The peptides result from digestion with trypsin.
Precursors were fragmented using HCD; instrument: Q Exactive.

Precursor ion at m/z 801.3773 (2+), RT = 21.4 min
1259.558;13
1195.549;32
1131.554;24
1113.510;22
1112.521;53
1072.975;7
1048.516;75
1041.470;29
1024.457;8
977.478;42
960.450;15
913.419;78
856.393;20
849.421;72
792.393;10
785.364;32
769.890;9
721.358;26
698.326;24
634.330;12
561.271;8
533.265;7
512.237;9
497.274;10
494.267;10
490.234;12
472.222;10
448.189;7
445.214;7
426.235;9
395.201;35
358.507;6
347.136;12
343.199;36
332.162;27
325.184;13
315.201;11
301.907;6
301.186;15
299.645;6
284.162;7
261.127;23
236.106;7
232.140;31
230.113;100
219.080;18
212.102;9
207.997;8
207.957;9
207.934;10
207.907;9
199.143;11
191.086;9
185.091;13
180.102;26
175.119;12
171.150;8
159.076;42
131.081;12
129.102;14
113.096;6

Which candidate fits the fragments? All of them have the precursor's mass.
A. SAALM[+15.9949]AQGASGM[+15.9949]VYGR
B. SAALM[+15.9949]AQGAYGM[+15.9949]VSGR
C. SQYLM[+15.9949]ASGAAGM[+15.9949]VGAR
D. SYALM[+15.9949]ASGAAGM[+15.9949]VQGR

Best fit: A

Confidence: firm
Fragment assignments: {"175.119": "y1 +R", "232.140": "y2 +G", "395.201": "y3 +Y", "494.267": "y4 +V", "698.326": "y6 +GM[+15.9949]", "785.364": "y7 +S", "856.393": "y8 +A", "913.419": "y9 +G", "1041.470": "y10 +Q", "1112.521": "y11 +A", "1259.558": "y12 +M[+15.9949]", "159.076": "b2 +SA", "230.113": "b3 +A", "343.199": "b4 +L", "490.234": "b5 +M[+15.9949]", "561.271": "b6 +A", "634.330": "y6-CH4SO", "721.358": "y7-CH4SO", "792.393": "y8-CH4SO", "849.421": "y9-CH4SO", "977.478": "y10-CH4SO", "1024.457": "y10-NH3", "512.237": "y10-H2O 2+", "1048.516": "y11-CH4SO", "1195.549": "y12-CH4SO", "212.102": "b3-H2O", "325.184": "b4-H2O", "426.235": "b5-CH4SO", "472.222": "b5-H2O", "497.274": "b6-CH4SO", "131.081": "a2", "315.201": "a4", "191.086": "internal-M[+15.9949]A-CO", "219.080": "internal-M[+15.9949]A", "261.127": "internal-LM[+15.9949]", "332.162": "internal-ALM[+15.9949]", "347.136": "internal-M[+15.9949]AQ"}